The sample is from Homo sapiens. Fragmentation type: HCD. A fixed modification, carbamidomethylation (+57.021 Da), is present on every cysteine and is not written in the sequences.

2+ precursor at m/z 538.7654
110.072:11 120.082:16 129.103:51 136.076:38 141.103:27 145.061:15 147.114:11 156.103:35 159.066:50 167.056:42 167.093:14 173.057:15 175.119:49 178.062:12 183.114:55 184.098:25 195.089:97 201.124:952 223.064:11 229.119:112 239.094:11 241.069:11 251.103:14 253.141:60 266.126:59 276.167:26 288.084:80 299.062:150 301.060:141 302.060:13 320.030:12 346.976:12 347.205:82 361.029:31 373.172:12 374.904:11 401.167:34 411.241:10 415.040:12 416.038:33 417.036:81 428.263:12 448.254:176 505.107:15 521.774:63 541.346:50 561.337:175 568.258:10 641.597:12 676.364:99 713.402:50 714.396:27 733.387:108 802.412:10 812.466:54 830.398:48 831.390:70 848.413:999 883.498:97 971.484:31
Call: DLN[+0.9840]GDLTATR (99%)
Formula: C43H73N13O19 | Precursor mass error: +1.6 ppm | Bonds covered: 8 of 9 | Source protein: Reticulocalbin-1 (RCN1, Q15293) | Taxon: Homo sapiens | Order taken from the database: D1-L2
Annotation: int. N[+0.9840]G-CO = 145.061, int. N[+0.9840]G = 173.057, y1 = 175.119, a2 = 201.124, b2 = 229.119, y2 = 276.167, int. N[+0.9840]GD = 288.084, y3 = 347.205, a4 = 373.172, b4 = 401.167, y4 = 448.254, y5 = 561.337, y6 = 676.364, y7 = 733.387, y8-H2O = 830.398, y8-NH3 = 831.390, y8 = 848.413